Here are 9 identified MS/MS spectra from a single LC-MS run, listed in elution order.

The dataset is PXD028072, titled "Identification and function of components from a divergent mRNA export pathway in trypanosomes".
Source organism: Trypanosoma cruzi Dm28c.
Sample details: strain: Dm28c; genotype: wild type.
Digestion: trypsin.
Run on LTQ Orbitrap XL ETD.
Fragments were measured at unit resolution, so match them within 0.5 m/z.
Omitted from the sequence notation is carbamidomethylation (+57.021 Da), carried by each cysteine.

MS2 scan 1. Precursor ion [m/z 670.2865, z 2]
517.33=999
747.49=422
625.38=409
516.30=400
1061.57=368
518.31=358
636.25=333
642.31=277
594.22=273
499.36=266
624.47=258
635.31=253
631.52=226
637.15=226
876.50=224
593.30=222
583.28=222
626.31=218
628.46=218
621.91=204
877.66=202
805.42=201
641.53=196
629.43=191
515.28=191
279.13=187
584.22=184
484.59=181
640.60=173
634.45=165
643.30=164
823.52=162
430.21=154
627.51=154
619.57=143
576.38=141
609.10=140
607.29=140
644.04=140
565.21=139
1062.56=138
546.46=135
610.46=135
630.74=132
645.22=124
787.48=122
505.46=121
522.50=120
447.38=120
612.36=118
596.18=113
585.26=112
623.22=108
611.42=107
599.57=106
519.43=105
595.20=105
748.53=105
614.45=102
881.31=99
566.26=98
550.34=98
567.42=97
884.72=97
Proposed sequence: YDGQETEPTDGK, fairly high, 90%
Calculated mass: 1338.5576 Da | Precursor mass error: +0.7 ppm | Share of listed intensity explained: 29% | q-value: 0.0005 | Taxon: Trypanosoma cruzi | Residues the ladder does not order: Y1-D2, G3-Q4, T6-E7, P8-K12
Marked peaks: 279.13 = b2; 499.36 = y5-H2O; 517.33 = y5; 518.31 = y5 isotope; 565.21 = a5; 593.30 = b5; 747.49 = y7; 748.53 = y7 isotope; 805.42 = b7-H2O; 876.50 = y8; 1061.57 = y10; 1062.56 = y10 isotope

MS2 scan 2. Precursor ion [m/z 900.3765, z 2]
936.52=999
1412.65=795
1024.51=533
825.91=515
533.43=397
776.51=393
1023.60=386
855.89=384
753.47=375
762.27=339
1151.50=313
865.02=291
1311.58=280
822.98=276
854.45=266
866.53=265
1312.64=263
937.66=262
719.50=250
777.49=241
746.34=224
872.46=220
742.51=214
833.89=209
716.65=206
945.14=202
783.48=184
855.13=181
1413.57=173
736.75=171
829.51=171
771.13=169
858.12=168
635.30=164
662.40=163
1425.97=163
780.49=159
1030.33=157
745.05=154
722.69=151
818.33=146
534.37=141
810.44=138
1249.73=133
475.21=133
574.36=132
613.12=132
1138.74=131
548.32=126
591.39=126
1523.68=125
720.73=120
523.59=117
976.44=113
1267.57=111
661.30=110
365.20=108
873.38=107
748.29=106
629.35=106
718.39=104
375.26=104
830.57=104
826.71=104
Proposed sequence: MQQTCQSCGGEGTTVR, high, 99%
Calculated mass: 1798.7397 Da | Precursor mass error: -0.7 ppm | Share of listed intensity explained: 40% | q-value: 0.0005 | Taxon: Trypanosoma cruzi | Residues the ladder does not order: M1-Q2, G12-T13, T14-R16
Marked peaks: 375.26 = y3; 533.43 = y5; 534.37 = y5 isotope; 662.40 = y6; 719.50 = y7; 771.13 = y14++; 776.51 = y8; 936.52 = y9; 937.66 = y9 isotope; 1023.60 = y10; 1024.51 = b8; 1151.50 = y11; 1267.57 = b11; 1311.58 = y12; 1312.64 = y12 isotope; 1412.65 = y13; 1413.57 = y13 isotope

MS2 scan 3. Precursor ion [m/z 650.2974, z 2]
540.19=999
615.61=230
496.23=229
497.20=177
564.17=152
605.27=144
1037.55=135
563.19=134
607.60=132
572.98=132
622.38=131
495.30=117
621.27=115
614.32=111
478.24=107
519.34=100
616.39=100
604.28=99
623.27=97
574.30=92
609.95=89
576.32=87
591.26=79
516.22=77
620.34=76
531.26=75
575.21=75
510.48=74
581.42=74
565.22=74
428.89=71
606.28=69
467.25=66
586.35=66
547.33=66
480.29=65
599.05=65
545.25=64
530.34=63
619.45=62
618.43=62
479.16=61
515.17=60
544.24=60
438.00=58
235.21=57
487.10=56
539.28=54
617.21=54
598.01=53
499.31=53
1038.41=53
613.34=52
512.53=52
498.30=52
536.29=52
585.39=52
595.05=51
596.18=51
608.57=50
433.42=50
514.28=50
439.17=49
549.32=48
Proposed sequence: YVATM(ox)AADGGEAK, fairly high, 90%
Calculated mass: 1298.5813 Da | Precursor mass error: -0.8 ppm | Share of listed intensity explained: 10% | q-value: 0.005 | Taxon: Trypanosoma cruzi | Residues the ladder does not order: Y1-V2, A3-A7, D8-K13
Marked peaks: 235.21 = a2; 519.34 = y11++; 564.17 = b5-H2O; 565.22 = b5-H2O isotope; 576.32 = y6; 1037.55 = y11; 1038.41 = y11 isotope

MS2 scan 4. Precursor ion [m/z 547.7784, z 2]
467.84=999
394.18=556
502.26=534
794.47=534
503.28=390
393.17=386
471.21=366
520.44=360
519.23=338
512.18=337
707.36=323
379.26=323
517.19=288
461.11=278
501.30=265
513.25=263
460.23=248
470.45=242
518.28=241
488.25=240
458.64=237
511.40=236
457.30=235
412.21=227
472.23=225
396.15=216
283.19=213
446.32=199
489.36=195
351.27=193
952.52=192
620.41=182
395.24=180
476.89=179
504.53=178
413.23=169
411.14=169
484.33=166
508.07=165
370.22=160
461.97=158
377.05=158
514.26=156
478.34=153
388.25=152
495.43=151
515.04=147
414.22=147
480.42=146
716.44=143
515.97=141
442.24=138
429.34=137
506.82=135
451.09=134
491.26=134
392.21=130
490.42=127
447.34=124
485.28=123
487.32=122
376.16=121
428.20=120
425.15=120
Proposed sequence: AASASSAAVTMK, high, 99%
Calculated mass: 1093.5438 Da | Precursor mass error: -1.4 ppm | Share of listed intensity explained: 21% | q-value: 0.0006 | Residues the ladder does not order: S3-A4, T10-K12
Marked peaks: 283.19 = b4-H2O; 370.22 = b5-H2O; 379.26 = y3; 388.25 = b5; 457.30 = b6-H2O; 476.89 = y10++; 478.34 = y4; 512.18 = y11++; 620.41 = y6; 707.36 = y7; 716.44 = b9; 794.47 = y8; 952.52 = y10

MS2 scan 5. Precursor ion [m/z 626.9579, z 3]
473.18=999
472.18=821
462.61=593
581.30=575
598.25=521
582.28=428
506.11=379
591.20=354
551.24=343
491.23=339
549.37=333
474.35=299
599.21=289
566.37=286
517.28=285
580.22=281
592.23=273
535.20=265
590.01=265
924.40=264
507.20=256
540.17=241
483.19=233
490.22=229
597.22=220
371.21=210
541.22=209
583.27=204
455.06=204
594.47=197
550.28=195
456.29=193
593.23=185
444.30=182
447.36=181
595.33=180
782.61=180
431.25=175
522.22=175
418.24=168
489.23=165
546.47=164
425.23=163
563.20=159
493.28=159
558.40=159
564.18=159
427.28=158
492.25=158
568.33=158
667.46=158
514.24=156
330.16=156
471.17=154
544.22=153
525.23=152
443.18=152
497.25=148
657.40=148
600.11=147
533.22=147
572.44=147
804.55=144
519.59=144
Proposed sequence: AILMNNPSNPCGSNFSR, fairly high, 90%
Calculated mass: 1877.8513 Da | Precursor mass error: +0.3 ppm | Share of listed intensity explained: 8% | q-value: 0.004 | Residues the ladder does not order: A1-N6, S8-N9, P10-C11, G12-R17
Marked peaks: 462.61 = y8++; 563.20 = y10++; 657.40 = b6; 667.46 = y6; 924.40 = y8

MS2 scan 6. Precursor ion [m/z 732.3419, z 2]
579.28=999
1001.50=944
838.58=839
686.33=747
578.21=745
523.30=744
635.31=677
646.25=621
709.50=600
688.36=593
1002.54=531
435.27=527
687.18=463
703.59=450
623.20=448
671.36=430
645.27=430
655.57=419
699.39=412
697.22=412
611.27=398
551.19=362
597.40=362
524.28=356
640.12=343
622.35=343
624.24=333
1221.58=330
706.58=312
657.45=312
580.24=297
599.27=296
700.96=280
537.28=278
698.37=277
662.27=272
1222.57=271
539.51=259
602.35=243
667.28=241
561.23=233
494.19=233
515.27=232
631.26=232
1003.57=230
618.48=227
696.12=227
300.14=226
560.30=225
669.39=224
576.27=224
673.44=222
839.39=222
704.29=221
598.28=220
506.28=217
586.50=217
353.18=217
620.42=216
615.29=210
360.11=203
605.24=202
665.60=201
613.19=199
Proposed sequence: LEGYYESVYNAR, high, 99%
Calculated mass: 1462.6729 Da | Precursor mass error: -2.5 ppm | Share of listed intensity explained: 25% | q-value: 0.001 | Residues the ladder does not order: L1-E2, N10-R12
Marked peaks: 300.14 = b3; 360.11 = y3; 506.28 = y4-NH3; 523.30 = y4; 611.27 = y10++; 622.35 = y5; 709.50 = y6; 838.58 = y7; 839.39 = y7 isotope; 1001.50 = y8; 1002.54 = y8 isotope; 1221.58 = y10; 1222.57 = y10 isotope

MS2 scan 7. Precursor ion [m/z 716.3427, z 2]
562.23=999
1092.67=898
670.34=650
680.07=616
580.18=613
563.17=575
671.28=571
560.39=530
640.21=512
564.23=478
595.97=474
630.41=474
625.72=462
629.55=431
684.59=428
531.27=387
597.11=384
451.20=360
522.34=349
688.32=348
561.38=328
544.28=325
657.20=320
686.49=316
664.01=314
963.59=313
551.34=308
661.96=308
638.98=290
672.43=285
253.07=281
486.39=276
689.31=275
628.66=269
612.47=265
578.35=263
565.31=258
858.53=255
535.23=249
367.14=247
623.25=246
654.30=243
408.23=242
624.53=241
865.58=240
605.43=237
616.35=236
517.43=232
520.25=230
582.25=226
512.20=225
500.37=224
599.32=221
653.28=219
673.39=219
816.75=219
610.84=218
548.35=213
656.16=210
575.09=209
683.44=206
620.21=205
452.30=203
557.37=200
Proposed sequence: NADIVLHSIESSM(ox), fairly high, 90%
Calculated mass: 1430.6711 Da | Precursor mass error: -0.2 ppm | Share of listed intensity explained: 8% | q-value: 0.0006 | Taxon: Trypanosoma cruzi | Residues the ladder does not order: N1-S8, S12-M13
Marked peaks: 253.07 = y2; 582.25 = y5; 963.59 = b9; 1092.67 = b10

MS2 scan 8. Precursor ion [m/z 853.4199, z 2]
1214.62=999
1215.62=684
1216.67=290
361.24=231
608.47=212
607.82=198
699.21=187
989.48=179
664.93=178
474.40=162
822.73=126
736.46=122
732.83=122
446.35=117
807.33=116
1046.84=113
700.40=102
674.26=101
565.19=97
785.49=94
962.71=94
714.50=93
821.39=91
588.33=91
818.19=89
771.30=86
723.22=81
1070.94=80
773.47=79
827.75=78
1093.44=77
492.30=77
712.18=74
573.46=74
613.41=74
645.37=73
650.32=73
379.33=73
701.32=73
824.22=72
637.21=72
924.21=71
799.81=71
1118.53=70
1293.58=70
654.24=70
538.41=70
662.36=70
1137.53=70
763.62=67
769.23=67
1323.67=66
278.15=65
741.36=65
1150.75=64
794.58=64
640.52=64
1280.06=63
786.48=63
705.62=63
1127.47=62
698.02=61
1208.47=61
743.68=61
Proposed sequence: YNTLPQGFATGFFSR, high, 99%
Calculated mass: 1704.8260 Da | Precursor mass error: -0.4 ppm | Share of listed intensity explained: 44% | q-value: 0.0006 | Taxon: Trypanosoma cruzi | Residues the ladder does not order: Y1-N2, P5-Q6, G7-F8, F12-R15
Marked peaks: 278.15 = b2; 361.24 = b3-H2O; 379.33 = b3; 474.40 = b4-H2O; 492.30 = b4; 538.41 = y4-H2O; 607.82 = y11++; 613.41 = y5; 699.21 = b6-H2O; 714.50 = y6; 785.49 = y7; 989.48 = y9; 1093.44 = b10; 1150.75 = b11; 1214.62 = y11; 1215.62 = y11 isotope

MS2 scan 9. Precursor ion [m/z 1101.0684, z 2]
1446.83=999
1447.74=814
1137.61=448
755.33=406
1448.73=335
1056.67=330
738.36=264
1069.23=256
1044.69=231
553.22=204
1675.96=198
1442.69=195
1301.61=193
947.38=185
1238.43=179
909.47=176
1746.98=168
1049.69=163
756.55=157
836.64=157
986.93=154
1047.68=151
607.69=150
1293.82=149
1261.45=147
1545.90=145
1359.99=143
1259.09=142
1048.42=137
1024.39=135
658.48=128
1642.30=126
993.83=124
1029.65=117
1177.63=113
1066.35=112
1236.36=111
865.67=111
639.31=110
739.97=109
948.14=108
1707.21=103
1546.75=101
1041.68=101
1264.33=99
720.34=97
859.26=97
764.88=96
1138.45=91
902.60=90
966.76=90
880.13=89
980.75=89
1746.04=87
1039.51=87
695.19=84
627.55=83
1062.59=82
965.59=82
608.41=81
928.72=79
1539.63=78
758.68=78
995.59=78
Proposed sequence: IENVAEVPLVVEDAVQGYEK, fairly high, 90%
Calculated mass: 2200.1263 Da | Precursor mass error: -1.9 ppm | Share of listed intensity explained: 38% | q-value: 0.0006 | Taxon: Trypanosoma cruzi | Residues the ladder does not order: E2-V4, A5-E6, P8-L9, V11-E12, D13-K20
Marked peaks: 639.31 = b6-NH3; 738.36 = b7-NH3; 755.33 = b7; 909.47 = y8; 965.59 = b9; 1044.69 = y19++; 1047.68 = b10-NH3; 1137.61 = y10; 1138.45 = y10 isotope; 1446.83 = y13; 1447.74 = y13 isotope; 1545.90 = y14; 1546.75 = y14 isotope; 1746.04 = y16